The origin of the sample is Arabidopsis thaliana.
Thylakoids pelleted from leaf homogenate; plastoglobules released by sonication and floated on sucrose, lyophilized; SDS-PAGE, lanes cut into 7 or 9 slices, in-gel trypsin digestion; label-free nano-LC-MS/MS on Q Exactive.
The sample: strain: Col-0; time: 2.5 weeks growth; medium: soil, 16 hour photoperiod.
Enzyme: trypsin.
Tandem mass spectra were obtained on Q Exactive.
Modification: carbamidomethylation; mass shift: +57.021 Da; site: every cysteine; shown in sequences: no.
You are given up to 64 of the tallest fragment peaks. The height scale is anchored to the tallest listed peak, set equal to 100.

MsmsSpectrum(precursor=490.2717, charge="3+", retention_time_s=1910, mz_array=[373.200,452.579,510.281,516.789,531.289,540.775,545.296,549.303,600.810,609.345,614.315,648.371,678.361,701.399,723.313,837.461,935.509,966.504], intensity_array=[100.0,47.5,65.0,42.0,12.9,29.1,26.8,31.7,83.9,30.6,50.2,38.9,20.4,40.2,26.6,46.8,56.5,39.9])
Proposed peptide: IKFNEDLVHPTR (0.99)
Calculated monoisotopic mass: 1467.7834 Da; Precursor error: +6.7 ppm; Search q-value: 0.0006; From protein: DNA-directed RNA polymerase subunit beta'' (rpoC2, P56764); Organism: Arabidopsis thaliana; Precursor neutral mass: 1467.793 Da
Explained peaks:
y11+++	452.579
y4	510.281
y9++	540.775
y5	609.345
y10++	614.315
y11++	678.361
y7	837.461
y8	966.504